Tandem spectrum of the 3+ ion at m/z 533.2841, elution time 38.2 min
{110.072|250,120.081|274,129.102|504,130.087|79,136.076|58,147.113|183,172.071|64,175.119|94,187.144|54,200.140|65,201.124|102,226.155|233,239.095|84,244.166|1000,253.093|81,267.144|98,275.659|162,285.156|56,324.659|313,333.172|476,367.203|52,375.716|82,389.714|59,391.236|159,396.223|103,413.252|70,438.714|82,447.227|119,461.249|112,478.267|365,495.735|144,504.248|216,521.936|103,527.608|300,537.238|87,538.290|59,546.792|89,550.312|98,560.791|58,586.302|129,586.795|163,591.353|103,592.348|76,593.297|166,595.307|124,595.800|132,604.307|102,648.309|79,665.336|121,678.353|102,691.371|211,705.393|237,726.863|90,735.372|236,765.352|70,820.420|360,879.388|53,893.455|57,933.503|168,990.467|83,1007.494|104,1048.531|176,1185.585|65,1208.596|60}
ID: KNGIHDLDNISFPK, confident, 99%
Modified residues: none; Species: Homo sapiens
Interpreted peaks: {"147.113": "y(1)", "244.166": "y(2)", "391.236": "y(3)", "478.267": "y(4)", "591.353": "y(5)", "705.393": "y(6)", "820.420": "y(7)", "933.503": "y(8)", "1048.531": "y(9)", "1185.585": "y(10)", "593.297": "y(10)^2", "678.353": "y(12)^2", "735.372": "y(13)^2", "413.252": "b(4)", "550.312": "b(5)", "275.659": "b(5)^2", "665.336": "b(6)", "333.172": "b(6)^2", "389.714": "b(7)^2", "893.455": "b(8)", "447.227": "b(8)^2", "1007.494": "b(9)", "504.248": "b(9)^2", "560.791": "b(10)^2", "604.307": "b(11)^2", "129.102": "y(1)-H2O", "130.087": "y(1)-NH3", "226.155": "y(2)-H2O", "726.863": "y(13)-NH3^2", "396.223": "b(4)-NH3", "267.144": "b(5)-NH3^2", "648.309": "b(6)-NH3", "324.659": "b(6)-NH3^2", "438.714": "b(8)-NH3^2", "990.467": "b(9)-NH3", "495.735": "b(9)-NH3^2", "595.307": "b(11)-H2O^2", "595.800": "b(11)-NH3^2", "527.608": "precursor-NH3^3", "172.071": "internal NG", "201.124": "internal IS", "253.093": "internal HD", "285.156": "internal NGI", "110.072": "Imm-H", "120.081": "Imm-F"}

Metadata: The sample analysed here came from Homo sapiens. How were the ions fragmented? By HCD.